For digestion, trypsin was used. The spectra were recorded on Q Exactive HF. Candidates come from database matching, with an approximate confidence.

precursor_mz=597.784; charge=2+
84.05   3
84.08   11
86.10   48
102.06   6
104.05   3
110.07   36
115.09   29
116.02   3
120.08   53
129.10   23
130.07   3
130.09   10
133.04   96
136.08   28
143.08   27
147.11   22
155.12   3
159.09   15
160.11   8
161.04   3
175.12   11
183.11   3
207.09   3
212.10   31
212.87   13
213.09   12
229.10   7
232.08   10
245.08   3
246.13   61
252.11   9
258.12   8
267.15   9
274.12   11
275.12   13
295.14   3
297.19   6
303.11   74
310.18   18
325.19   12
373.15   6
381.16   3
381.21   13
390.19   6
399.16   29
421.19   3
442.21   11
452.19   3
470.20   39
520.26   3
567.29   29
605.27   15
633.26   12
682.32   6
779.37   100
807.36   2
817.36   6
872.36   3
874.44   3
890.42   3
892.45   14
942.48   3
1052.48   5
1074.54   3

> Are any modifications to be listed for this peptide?
Yes - carbamidomethylation on C3.

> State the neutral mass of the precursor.
By the relation M = (m/z − 1.00728) × 2, M is 1193.553 Da.

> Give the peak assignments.
y(1) +K (147.11); y(2) +Y (310.18); y(3) +A (381.21); y(4) +W (567.29); y(5) +D (682.32); y(6) +P (779.37); y(6) 2+ (390.19); y(7) +I (892.45); y(8) +C(cam) (1052.48); b(2) +AA (143.08); b(3) +C(cam) (303.11); y(1)-H2O (129.10); y(1)-NH3 (130.09); y(7)-H2O (874.44); a(2) (115.09); a(3) (275.12); internal PD (213.09); internal AC(cam) (232.08); internal C(cam)I-CO (246.13); internal WA (258.12); internal C(cam)I (274.12); internal PDW (399.16); internal WAY (421.19); internal AC(cam)IP (442.21); internal PDWA (470.20); internal PDWAY (633.26); immonium K-NH3 (84.08); immonium L/I (86.10); immonium C(cam) (133.04); immonium Y (136.08); immonium W (159.09)

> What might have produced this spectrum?
AAC(cam)IPDWAYK
Certainty: 0.99

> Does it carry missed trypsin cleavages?
Count: 0.